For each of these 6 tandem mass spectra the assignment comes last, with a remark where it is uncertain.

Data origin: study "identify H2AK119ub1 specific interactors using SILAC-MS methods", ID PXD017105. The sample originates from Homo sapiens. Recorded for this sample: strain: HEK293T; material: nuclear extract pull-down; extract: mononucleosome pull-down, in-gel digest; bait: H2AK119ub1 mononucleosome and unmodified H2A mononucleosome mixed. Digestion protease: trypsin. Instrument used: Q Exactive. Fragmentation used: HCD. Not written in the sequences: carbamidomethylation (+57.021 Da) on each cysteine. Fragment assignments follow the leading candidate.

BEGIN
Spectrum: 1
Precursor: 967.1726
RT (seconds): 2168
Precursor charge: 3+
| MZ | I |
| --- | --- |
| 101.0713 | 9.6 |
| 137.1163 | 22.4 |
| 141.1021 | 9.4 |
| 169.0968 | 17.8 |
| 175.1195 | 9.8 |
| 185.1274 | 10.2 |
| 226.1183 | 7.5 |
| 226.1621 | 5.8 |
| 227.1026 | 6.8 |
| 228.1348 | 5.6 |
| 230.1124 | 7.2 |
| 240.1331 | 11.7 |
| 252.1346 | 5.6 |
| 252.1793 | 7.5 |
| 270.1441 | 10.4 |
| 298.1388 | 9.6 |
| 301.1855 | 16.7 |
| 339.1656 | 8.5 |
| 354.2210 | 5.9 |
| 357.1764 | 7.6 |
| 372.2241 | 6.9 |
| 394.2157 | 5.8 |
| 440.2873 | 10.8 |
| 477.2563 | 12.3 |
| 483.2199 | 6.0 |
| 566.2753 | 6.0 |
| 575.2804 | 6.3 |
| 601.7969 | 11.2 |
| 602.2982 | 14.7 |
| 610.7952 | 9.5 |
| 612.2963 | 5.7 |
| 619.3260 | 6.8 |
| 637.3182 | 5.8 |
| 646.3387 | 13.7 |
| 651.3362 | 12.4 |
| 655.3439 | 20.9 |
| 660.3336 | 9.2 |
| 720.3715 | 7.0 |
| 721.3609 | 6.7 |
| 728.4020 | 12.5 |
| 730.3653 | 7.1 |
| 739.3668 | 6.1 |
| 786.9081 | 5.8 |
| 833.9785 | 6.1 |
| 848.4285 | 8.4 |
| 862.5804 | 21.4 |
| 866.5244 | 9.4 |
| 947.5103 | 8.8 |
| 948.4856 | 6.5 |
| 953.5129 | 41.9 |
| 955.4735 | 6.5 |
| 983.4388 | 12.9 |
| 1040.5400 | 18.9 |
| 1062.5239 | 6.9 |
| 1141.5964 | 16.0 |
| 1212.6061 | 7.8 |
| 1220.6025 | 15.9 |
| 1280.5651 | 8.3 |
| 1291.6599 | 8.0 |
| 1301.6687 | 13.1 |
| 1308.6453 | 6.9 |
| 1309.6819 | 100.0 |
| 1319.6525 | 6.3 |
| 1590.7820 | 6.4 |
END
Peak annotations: 1309.6819 y13+; 953.5129 y9+; 137.1163 y1-H2O+; 655.3439 y13++; 1040.5400 y10+; 169.0968 int PA; 1141.5964 y11+; 1220.6025 b12+; 602.2982 b6-NH3+; 646.3387 y13-H2O++; 1301.6687 b13-H2O+; 728.4020 y7+; 651.3362 b13-H2O++; 477.2563 y9++; 601.7969 b12-H2O++; 270.1441 int PAT; 101.0713 imm. Q; 610.7952 b12++; 141.1021 int PA-CO; 660.3336 b13++; 947.5103 b9+; 848.4285 b8+; 1291.6599 y13-H2O+; 1212.6061 y12+; 357.1764 int PATS; 226.1183 b4++; 230.1124 int TQ; 730.3653 b15-H2O++; 720.3715 b7+; 1062.5239 b10+; 619.3260 b6+; 1590.7820 b16+; 1319.6525 b13+; 575.2804 b11++; 739.3668 b15++; 566.2753 b11-H2O++; 354.2210 y3+; 394.2157 b3+; 786.9081 b16-H2O++; 226.1621 y2+; 612.2963 int PATQVD; 228.1348 int QV; 252.1346 int PAT-H2O
Possible sequences:
1) K[Label:13C(6)15N(2)]QEGPATQVDSAVGTLPATSPQSTSVQAK[Label:13C(6)15N(2)] | 99%
Modified residues: a heavy SILAC label on K1 and a heavy SILAC label on K29
Elemental formula: C109[13C]12H203N31[15N]4O46
Precursor mass error: +1.9 ppm
Explained intensity: 74%
From protein: Isoform 6 of Treacle protein (TCOF1, Q13428-6)
Protein's organism: Homo sapiens
Order not fixed by the main ion series: K1-E3, P5-A6, G14-T15, P21-Q22, S23-V26, A28-K29

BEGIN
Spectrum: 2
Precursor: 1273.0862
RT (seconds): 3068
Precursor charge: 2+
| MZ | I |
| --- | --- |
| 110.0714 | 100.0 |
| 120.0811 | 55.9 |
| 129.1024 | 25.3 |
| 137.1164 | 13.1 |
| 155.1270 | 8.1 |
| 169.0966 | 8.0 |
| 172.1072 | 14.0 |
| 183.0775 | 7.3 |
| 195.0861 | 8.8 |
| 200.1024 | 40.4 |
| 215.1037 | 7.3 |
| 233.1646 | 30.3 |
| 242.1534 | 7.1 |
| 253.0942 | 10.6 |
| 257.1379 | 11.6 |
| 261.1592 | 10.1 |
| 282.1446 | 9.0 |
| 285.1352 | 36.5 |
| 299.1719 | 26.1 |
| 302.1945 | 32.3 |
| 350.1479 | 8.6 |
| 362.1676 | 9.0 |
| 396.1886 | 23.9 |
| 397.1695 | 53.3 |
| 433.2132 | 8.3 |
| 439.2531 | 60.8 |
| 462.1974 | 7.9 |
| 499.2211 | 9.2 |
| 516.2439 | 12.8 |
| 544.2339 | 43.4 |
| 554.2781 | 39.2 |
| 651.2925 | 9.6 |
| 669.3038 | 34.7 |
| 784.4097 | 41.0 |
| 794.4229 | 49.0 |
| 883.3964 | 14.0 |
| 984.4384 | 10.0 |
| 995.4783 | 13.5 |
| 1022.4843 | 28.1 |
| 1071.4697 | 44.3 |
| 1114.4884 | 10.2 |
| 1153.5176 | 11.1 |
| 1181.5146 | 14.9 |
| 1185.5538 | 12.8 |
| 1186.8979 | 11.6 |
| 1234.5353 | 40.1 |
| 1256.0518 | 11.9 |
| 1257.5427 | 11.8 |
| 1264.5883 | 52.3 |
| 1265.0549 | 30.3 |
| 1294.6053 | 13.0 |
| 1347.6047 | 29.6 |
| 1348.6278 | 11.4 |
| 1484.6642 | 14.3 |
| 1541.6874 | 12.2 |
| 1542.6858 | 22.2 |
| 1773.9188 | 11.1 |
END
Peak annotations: 110.0714 imm. H; 439.2531 y3+; 120.0811 imm. F; 397.1695 b4-NH3+; 1264.5883 precursor-NH3++; 1071.4697 y9+; 544.2339 b5-NH3+; 200.1024 b2+; 1234.5353 y10+; 554.2781 y4+; 285.1352 int HF; 669.3038 y5+; 302.1945 y2+; 233.1646 int FL-CO; 1347.6047 y11+; 299.1719 b3+; 396.1886 b4-H2O+; 1542.6858 y13+ isotope; 1181.5146 b11-NH3+; 1484.6642 y12+; 172.1072 a2+; 883.3964 y7+; 137.1164 y1-H2O+; 1294.6053 b12-NH3+; 1541.6874 y13+; 257.1379 int HF-CO; 261.1592 int FL; 984.4384 y8+; 651.2925 y5-H2O+; 362.1676 int VDF; 282.1446 b3-NH3+; 195.0861 int GH; 155.1270 y1+; 183.0775 b2-NH3+
Possible sequences:
1) QAVDFLSNEGHIYSTVDDDHFK[Label:13C(6)15N(2)] | 99%
Modified residues: a heavy SILAC label on K22
Elemental formula: C106[13C]6H161N27[15N]2O39
Precursor mass error: -2.7 ppm
Explained intensity: 72%
From protein: Replication protein A 32 kDa subunit (RPA2, P15927)
Protein's organism: Homo sapiens
Order not fixed by the main ion series: Q1-A2, D4-E9, V16-D17

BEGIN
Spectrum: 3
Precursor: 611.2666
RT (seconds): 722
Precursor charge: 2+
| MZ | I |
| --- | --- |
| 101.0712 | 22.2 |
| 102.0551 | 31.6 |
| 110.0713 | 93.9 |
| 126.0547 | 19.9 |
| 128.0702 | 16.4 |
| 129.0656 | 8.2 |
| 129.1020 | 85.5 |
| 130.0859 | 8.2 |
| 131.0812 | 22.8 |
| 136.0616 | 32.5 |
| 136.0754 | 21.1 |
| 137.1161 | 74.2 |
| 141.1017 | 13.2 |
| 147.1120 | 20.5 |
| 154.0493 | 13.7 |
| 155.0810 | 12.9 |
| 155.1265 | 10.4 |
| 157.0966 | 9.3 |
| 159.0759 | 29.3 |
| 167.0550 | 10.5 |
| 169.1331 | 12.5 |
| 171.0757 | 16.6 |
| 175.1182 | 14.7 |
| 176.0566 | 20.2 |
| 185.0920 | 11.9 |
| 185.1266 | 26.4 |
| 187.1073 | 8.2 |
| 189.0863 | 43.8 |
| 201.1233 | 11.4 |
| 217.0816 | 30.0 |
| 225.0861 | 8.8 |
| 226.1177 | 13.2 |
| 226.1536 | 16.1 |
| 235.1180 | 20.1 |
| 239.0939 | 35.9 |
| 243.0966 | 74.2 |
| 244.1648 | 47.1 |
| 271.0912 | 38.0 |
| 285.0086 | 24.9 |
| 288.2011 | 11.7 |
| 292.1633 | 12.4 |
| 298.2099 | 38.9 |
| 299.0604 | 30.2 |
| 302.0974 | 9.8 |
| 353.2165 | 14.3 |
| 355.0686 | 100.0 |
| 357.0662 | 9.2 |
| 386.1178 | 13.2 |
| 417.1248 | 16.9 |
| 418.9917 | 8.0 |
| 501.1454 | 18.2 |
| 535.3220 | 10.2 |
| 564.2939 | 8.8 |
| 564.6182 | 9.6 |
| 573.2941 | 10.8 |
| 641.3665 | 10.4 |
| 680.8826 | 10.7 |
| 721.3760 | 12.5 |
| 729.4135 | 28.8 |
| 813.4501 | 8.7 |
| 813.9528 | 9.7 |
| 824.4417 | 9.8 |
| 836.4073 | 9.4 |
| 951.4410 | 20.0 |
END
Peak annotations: 129.1020 y1-H2O+; 243.0966 a2+; 244.1648 y2+; 271.0912 b2+; 102.0551 imm. E; 136.0754 imm. Y; 147.1120 y1+; 951.4410 y8+; 501.1454 b4+; 226.1536 y2-H2O+; 386.1178 b3+; 535.3220 y4+; 836.4073 y7+; 130.0859 y1-NH3+
Possible sequences:
1) [Delta:H(2)C(2)]-DEDDADYKPK | 80%

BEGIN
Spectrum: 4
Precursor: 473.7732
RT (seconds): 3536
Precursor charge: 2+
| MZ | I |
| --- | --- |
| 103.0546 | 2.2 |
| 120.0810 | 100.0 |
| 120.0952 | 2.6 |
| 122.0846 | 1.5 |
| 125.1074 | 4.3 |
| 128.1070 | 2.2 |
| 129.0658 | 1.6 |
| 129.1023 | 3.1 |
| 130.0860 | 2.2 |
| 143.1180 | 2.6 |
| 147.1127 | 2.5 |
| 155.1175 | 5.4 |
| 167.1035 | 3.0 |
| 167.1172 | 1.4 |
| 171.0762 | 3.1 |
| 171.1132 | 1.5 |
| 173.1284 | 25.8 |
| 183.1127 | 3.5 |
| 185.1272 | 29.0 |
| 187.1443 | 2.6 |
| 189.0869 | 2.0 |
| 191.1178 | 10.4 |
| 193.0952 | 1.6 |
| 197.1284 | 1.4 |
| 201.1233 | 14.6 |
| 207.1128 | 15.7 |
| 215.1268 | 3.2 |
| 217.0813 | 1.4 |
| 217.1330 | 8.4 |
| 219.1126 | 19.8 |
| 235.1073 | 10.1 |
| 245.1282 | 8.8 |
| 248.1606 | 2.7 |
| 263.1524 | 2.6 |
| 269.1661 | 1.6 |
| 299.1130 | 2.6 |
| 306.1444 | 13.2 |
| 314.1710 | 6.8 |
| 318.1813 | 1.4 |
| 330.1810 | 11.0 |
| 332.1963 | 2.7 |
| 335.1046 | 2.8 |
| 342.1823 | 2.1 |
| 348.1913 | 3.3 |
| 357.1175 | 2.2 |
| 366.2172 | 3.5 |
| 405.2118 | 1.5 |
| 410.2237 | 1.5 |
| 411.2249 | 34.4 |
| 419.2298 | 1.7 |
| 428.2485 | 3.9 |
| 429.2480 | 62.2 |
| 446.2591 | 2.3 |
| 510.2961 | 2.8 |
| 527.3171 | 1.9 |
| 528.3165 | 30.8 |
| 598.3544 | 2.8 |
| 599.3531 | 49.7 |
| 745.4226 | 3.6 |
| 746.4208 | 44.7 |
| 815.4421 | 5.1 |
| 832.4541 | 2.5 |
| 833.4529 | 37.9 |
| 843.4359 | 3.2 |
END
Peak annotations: 120.0810 imm. F; 429.2480 y3+; 599.3531 y5+; 746.4208 y6+; 833.4529 y7+; 528.3165 y4+; 185.1272 y1+; 173.1284 a2+; 219.1126 int FA; 207.1128 int SF-CO; 201.1233 b2+; 306.1444 int SFA; 330.1810 b3-H2O+; 191.1178 int FA-CO; 235.1073 int SF; 245.1282 int PF; 217.1330 int PF-CO; 815.4421 y7-H2O+; 183.1127 b2-H2O+; 348.1913 b3+; 332.1963 y2+; 143.1180 int AV-CO; 419.2298 b4+; 171.1132 int AV; 405.2118 int SFAV; 167.1172 y1-H2O+; 197.1284 int VP; 318.1813 int FAV
Possible sequences:
1) LSFAVPFR[Label:13C(6)15N(4)] | 99%
Modified residues: a heavy SILAC label on R8
Elemental formula: C40[13C]6H69N7[15N]4O10
Precursor mass error: +0.7 ppm
Explained intensity: 80%
From protein: DNA-dependent protein kinase catalytic subunit (PRKDC, P78527)
Protein's organism: Homo sapiens
Order not fixed by the main ion series: none

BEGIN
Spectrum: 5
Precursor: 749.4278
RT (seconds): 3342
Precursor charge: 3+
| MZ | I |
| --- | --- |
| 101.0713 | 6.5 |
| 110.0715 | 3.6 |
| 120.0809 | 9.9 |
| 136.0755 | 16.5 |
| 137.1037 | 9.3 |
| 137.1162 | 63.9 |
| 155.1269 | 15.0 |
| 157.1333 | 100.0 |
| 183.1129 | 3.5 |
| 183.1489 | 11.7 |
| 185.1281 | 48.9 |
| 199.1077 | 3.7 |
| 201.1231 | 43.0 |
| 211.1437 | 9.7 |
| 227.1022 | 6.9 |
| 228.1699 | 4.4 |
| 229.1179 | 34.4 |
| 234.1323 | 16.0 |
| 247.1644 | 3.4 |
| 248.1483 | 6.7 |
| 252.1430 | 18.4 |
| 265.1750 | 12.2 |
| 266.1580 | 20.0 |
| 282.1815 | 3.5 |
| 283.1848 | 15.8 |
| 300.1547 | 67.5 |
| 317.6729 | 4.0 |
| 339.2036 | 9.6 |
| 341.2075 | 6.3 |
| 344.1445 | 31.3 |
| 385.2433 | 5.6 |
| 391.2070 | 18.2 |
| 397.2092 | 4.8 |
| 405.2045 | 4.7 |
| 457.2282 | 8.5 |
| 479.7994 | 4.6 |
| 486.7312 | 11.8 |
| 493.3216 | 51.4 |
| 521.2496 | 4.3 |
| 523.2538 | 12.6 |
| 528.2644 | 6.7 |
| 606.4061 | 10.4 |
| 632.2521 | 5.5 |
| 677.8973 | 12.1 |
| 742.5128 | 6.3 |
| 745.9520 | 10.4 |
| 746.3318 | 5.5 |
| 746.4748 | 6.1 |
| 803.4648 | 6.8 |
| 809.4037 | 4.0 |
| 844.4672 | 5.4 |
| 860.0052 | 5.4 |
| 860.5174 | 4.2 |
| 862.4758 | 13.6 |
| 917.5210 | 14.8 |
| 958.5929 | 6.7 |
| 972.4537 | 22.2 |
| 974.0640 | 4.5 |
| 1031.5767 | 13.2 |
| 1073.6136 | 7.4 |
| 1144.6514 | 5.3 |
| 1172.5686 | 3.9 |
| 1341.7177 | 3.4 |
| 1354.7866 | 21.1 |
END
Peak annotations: 157.1333 a2+; 300.1547 b3+; 137.1162 y1-H2O+; 493.3216 y4+; 185.1281 b2+; 201.1231 int LD-CO; 229.1179 int LD; 344.1445 int DID; 1354.7866 y12+; 266.1580 y2-NH3+; 252.1430 int DK[Label:13C(6)15N(2)]; 283.1848 y2+; 155.1269 y1+; 917.5210 y16++; 1031.5767 y18++; 265.1750 y2-H2O+; 677.8973 y12++; 183.1489 int PL-CO; 745.9520 y13++; 606.4061 y5+; 211.1437 int PL; 339.2036 int PIQ; 457.2282 int LDID; 1073.6136 y9+; 803.4648 y14++; 958.5929 y8+; 528.2644 b5+; 101.0713 imm. Q; 742.5128 y6+; 860.0052 y15++; 1144.6514 y10+; 397.2092 int PLAD; 479.7994 y8++; 974.0640 y17++; 282.1815 int PLA; 247.1644 y4++
Possible sequences:
1) ALDIDLDK[Label:13C(6)15N(2)]PLADSEK[Label:13C(6)15N(2)]LPIQK[Label:13C(6)15N(2)] | 99%
Modified residues: a heavy SILAC label on K8, a heavy SILAC label on K15 and a heavy SILAC label on K20
Elemental formula: C81[13C]18H168N18[15N]6O33
Precursor mass error: -0.7 ppm
Explained intensity: 76%
From protein: AP-3 complex subunit delta-1 (AP3D1, O14617)
Protein's organism: Homo sapiens
Order not fixed by the main ion series: A1-L2, P9-L10, S13-E14, P17-I18

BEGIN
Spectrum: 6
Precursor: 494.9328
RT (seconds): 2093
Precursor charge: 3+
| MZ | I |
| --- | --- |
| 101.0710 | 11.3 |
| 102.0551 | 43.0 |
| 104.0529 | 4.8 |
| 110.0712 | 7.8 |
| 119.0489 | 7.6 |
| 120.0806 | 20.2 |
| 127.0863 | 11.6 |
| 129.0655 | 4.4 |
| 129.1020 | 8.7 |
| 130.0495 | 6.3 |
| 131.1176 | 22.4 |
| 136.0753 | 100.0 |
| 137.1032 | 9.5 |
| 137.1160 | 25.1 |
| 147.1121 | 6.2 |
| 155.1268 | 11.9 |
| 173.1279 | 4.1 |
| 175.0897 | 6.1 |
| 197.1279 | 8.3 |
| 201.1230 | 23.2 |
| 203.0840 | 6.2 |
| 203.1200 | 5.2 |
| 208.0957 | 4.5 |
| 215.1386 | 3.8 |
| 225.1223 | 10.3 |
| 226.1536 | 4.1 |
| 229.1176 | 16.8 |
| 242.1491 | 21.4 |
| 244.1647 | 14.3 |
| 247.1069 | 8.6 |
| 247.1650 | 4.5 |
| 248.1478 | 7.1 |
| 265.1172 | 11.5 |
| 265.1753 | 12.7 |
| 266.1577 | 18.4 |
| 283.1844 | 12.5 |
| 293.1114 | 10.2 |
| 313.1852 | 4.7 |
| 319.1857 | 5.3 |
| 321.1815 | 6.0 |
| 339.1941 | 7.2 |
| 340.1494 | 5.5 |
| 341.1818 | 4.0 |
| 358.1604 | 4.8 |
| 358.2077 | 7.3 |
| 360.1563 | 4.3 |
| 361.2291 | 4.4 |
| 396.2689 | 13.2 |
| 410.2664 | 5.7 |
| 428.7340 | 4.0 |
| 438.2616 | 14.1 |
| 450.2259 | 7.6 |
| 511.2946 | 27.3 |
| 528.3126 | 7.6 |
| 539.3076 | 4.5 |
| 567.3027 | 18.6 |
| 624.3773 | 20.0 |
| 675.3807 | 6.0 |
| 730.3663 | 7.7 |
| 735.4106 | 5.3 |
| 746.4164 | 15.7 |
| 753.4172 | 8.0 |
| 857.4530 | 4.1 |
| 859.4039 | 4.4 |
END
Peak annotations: 136.0753 imm. Y; 102.0551 imm. E; 511.2946 y4+; 137.1160 y1-H2O+; 624.3773 y5+; 567.3027 b5+; 266.1577 y2-NH3+; 438.2616 b4+; 396.2689 y3+; 265.1753 y2-H2O+; 283.1844 y2+; 155.1268 y1+; 101.0710 imm. Q; 753.4172 y6+; 730.3663 b6+; 450.2259 y7-NH3++; 339.1941 b3+; 321.1815 b3-H2O+; 410.2664 a4+; 340.1494 int EID-H2O; 735.4106 y6-H2O+; 358.1604 int EID; 104.0529 imm. M; 539.3076 a5+; 859.4039 b7+; 360.1563 int MVE
Possible sequences:
1) K[Label:13C(6)15N(2)]AMVEYEIDLQK[Label:13C(6)15N(2)] | 99%
Modified residues: a heavy SILAC label on K1 and a heavy SILAC label on K12
Elemental formula: C53[13C]12H107N11[15N]4O21S
Precursor mass error: -0.3 ppm
Explained intensity: 54%
From protein: Poly [ADP-ribose] polymerase 1 (PARP1, P09874)
Protein's organism: Homo sapiens
Order not fixed by the main ion series: K1-M3